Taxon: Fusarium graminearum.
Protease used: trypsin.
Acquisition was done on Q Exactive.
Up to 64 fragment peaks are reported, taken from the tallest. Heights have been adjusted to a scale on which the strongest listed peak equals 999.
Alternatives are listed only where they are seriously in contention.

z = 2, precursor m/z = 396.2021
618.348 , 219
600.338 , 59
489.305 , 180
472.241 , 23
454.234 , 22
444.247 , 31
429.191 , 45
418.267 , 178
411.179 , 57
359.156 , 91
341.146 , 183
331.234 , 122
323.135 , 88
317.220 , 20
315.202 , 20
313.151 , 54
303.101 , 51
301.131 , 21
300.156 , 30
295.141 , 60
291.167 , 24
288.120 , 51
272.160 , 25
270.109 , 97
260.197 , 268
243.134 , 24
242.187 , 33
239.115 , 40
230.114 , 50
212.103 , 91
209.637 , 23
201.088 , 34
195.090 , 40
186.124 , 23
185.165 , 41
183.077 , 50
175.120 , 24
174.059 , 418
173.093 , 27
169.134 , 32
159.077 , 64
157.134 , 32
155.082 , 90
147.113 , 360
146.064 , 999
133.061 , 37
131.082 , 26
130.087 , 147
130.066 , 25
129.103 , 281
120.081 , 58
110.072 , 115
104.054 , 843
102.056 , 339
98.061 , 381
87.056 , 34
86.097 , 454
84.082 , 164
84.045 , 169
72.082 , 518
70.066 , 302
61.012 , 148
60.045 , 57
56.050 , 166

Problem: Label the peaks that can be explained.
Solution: y1 +K 147.113, y2 +L 260.197, y3 +A 331.234, y4 +S 418.267, y4++ 209.637, y5 +A 489.305, y6 +E 618.348, b1 +[+42.0106]-M 174.059, b2 +E 303.101, y1-H2O 129.103, y1-NH3 130.087, y2-H2O 242.187, y6-H2O 600.338, a1 146.064, internal-AS-CO 131.082, internal-AS 159.077, internal-EA-CO 173.093, internal-EA-H2O 183.077, internal-EA 201.088, internal-ASA-H2O 212.103, internal-ASA 230.114, internal-EAS-H2O 270.109, internal-SAL 272.160, internal-EAS 288.120, internal-EASA 359.156, Imm-S 60.045, Imm-E-H2O 84.045, Imm-K-NH3 84.082, Imm-L/I 86.097, Imm-E 102.056, Imm-M 104.054

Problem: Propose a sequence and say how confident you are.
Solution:
- [+42.0106]-MEASALK (confidence 99%)

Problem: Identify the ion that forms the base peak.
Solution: The ion at m/z 146.064 is a1, corresponding to the first residue (M), charge 1+, minus CO.

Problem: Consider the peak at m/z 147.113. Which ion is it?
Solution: You are looking at y1 at m/z 147.113, which corresponds to the last residue (K), charge 1+.